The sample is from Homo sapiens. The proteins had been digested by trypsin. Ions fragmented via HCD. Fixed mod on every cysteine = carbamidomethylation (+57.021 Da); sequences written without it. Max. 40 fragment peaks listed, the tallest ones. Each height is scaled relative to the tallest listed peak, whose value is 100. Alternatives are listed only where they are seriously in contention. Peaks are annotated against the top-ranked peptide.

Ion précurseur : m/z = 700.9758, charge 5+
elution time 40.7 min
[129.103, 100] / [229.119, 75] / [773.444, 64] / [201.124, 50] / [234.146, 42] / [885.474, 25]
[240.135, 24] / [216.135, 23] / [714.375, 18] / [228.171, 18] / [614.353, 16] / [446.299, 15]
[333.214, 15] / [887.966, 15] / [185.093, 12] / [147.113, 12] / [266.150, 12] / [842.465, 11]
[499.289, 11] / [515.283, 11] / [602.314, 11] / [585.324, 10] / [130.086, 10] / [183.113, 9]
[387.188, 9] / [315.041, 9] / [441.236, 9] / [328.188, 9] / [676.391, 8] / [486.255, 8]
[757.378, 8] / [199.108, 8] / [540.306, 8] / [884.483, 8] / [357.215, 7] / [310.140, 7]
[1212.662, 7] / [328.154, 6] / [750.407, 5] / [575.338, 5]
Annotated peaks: {"y1-H2O": 129.103, "y1-NH3": 130.086, "y1": 147.113, "int. PS": 185.093, "int. PT": 199.108, "a2": 201.124, "y2-H2O": 216.135, "int. VK": 228.171, "b2": 229.119, "y2": 234.146, "int. PTE-H2O": 310.140, "int. PTE": 328.154, "b3": 328.188, "y3": 333.214, "int. EVK": 357.215, "int. KEE": 387.188, "int. PTEL": 441.236, "y4": 446.299, "int. EVKE": 486.255, "int. PSVSK": 499.289, "int. KEEK": 515.283, "int. PTELV": 540.306, "y5": 575.338, "b5": 585.324, "y6": 676.391, "b6": 714.375, "y7": 773.444, "b7": 842.465, "y8-NH3": 884.483, "y16++": 887.966, "b11": 1212.662}
Potential peptides: {"VEVKEEKPSVSKEEKPSVSKVEM(+15.99)QPTELVSK": "90%"}
Modified residues: oxidation on M23; Formula: C151H258N38O54S; Residues whose order the peaks leave open: V1-E2, K4-E5, P8-S11, K12-K15, P16-Q24